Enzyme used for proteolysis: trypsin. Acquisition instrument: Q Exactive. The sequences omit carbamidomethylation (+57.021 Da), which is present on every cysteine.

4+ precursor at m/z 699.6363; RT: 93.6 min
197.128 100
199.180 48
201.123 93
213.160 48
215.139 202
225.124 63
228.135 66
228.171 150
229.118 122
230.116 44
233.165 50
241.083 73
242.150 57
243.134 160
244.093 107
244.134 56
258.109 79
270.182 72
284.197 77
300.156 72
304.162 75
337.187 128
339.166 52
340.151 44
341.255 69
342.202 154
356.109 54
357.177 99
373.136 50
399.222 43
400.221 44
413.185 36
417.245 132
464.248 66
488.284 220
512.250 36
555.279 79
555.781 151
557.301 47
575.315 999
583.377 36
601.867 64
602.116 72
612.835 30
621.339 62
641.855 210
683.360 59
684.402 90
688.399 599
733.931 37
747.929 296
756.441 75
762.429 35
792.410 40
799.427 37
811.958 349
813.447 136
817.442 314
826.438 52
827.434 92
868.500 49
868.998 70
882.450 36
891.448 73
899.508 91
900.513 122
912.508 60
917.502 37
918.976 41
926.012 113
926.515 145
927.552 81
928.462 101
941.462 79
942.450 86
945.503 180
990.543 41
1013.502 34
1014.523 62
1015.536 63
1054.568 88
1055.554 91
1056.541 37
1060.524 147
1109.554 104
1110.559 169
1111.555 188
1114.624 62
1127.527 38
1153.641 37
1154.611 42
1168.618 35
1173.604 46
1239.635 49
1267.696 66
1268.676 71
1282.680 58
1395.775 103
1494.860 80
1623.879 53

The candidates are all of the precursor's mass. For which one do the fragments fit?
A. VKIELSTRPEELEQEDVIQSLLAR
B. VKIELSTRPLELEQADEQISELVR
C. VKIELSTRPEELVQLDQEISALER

Answer: C, VKIELSTRPEELVQLDQEISALER.

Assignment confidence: secure, 99%
Ion assignments: 304.162 (y2), 417.245 (y3), 488.284 (y4), 575.315 (y5), 688.399 (y6), 817.442 (y7), 945.503 (y8), 1060.524 (y9), 1173.604 (y10), 228.171 (b2), 341.255 (b3), 583.377 (b5), 927.552 (b8), 1153.641 (b10), 1282.680 (b11), 641.855 (b11++), 1395.775 (b12), 1494.860 (b13), 747.929 (b13++), 811.958 (b14++), 868.500 (b15++), 926.012 (b16++), 1054.568 (b18++), 1154.611 (b20++), 400.221 (y3-NH3), 557.301 (y5-H2O), 799.427 (y7-H2O), 928.462 (y8-NH3), 464.248 (y8-H2O++), 917.502 (b16-NH3++), 201.123 (internal-LS), 213.160 (internal-LV), 215.139 (internal-IE-CO), 225.124 (internal-IE-H2O), 228.135 (internal-VQ), 229.118 (internal-LD), 242.150 (internal-QL), 243.134 (internal-IE), 244.093 (internal-DQ), 258.109 (internal-QE), 342.202 (internal-ELV), 357.177 (internal-QLD), 373.136 (internal-DQE), 868.998 (b15++ M+1), 926.515 (b16++ M+1)